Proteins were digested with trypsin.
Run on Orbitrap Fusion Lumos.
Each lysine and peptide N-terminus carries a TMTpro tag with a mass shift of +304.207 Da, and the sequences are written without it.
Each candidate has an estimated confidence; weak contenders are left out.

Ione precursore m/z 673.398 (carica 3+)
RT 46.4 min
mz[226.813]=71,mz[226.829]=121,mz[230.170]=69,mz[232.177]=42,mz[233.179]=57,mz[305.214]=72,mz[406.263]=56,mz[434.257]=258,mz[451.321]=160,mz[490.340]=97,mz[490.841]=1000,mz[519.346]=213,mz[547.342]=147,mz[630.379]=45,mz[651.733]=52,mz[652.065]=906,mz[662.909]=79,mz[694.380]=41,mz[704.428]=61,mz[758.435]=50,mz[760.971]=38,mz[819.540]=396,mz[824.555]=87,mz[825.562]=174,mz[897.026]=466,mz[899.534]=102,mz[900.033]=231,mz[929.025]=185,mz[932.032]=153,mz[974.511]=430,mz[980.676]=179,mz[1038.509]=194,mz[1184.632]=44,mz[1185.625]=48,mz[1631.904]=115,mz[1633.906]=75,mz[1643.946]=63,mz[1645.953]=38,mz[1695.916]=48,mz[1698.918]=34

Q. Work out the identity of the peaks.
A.
305.214,cleaved tag
406.263,a1
434.257,b1
451.321,y1
490.841,y3^2
519.346,a2
547.342,b2
630.379,b3-CH4SO
652.065,precursor-CH4SO^3
662.909,y7^2
694.380,b3
758.435,b5-CH4SO
974.511,b7-CH4SO
980.676,y3
1038.509,b7

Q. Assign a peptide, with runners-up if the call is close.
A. EIM[+15.9949]GATDPKK
Certainty: secure, 99%
Next best: none

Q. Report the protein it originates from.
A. Nucleoside diphosphate kinase (ndk, Q6MGU4), residues 88 to 97.

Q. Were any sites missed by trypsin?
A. The chain stayed uncut after K9, which makes 1.

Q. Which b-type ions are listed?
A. b1, b2, b3 and b7.